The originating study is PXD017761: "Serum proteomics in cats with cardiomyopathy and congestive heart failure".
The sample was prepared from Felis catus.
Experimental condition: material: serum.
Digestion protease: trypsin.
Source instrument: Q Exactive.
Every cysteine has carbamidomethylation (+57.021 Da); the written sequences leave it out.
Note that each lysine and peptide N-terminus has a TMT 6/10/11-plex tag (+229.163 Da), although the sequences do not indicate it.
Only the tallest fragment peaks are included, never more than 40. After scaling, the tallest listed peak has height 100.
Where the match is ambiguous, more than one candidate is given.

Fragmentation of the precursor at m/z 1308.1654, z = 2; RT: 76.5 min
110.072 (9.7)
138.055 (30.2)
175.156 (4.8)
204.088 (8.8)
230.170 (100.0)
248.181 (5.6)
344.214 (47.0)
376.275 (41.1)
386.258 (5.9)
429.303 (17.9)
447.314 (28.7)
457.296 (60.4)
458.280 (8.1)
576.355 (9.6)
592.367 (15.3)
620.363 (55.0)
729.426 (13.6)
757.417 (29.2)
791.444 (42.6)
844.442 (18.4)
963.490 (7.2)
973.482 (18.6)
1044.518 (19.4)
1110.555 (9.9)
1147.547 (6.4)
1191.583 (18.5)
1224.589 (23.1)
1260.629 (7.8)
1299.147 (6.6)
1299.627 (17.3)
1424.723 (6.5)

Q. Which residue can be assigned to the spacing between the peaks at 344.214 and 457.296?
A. A gap of 113.082 fits leucine or isoleucine (L/I), residue mass 113.084.

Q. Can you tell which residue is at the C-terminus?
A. Residue: lysine (K).

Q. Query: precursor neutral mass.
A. Neutral mass = 2 × (m/z − 1.00728) = 2614.316 Da.

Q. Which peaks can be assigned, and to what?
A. y1 = 376.28, y2 = 447.31, y3 = 576.36, y5 = 791.44, y7 = 963.49, y8 = 1110.56, y9 = 1224.59, y11 = 1424.72, b1 = 344.21, b2 = 457.30, b3 = 620.36, b4 = 757.42, b5 = 844.44, b6 = 973.48, b7 = 1044.52, b8 = 1191.58, b9-H2O = 1260.63, a2 = 429.30, a3 = 592.37, a4 = 729.43, precursor-H2O²⁺ = 1299.15, precursor-NH3²⁺ = 1299.63, immonium H = 110.07, whole tag = 230.17

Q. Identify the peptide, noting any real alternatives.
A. NLYHSEAFSINFGDSQEAK
How sure: firm

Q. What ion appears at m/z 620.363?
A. For m/z 620.363, the assignment is b3: the first 3 residues (NLY), charge 1+.

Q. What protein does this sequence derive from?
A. Serpin domain-containing protein (SERPINA4, A0ABI7Y024), residues 227 to 245.

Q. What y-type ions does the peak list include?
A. y1, y2, y3, y5, y7, y8, y9 and y11.

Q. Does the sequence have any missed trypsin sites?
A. No.